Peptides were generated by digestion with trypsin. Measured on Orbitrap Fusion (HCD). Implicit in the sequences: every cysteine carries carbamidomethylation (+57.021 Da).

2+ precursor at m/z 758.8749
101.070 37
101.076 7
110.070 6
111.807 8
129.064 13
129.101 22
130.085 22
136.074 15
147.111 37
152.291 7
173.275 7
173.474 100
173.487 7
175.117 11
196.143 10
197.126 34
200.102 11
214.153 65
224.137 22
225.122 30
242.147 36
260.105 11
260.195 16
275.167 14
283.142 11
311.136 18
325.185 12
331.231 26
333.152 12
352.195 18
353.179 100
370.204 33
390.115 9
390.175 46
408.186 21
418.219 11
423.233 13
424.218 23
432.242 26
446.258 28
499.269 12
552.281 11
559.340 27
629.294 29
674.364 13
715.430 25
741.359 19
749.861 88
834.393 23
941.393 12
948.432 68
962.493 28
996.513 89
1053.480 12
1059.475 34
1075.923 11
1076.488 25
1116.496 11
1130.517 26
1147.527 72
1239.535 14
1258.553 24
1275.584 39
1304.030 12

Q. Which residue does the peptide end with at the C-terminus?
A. K, that is, lysine.

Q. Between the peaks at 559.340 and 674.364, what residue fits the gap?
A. The spacing comes out at 115.024. That corresponds to aspartate (D), residue mass 115.027.

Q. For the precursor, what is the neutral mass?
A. Multiplying (m/z − 1.00728) by 2 gives a neutral mass of 1515.735 Da.

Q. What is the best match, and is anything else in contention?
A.
#1 QLQAQNCDIDALK	0.99

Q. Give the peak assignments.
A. {"353.179": "b3-NH3", "749.861": "parent-H2O²⁺", "1147.527": "y10", "948.432": "y8", "214.153": "a2", "1275.584": "y11", "101.070": "a1", "147.111": "y1", "242.147": "b2", "1059.475": "y9-NH3", "370.204": "b3", "225.122": "b2-NH3", "629.294": "y11-H2O²⁺", "446.258": "y4", "559.340": "y5", "331.231": "y3", "1076.488": "y9", "1258.553": "y11-NH3", "834.393": "y7", "424.218": "b4-NH3", "224.137": "b2-H2O", "129.101": "y1-H2O", "130.085": "y1-NH3", "352.195": "b3-H2O", "260.195": "y2", "1239.535": "b11-H2O", "674.364": "y6", "423.233": "b4-H2O", "200.102": "internal QA"}

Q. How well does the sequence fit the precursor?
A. A theoretical m/z of 758.8748 puts the error at +0.1 ppm.

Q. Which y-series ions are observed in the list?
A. y1, y2, y3, y4, y5, y6, y7, y8, y9, y10 and y11.

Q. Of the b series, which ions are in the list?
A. b2 and b3.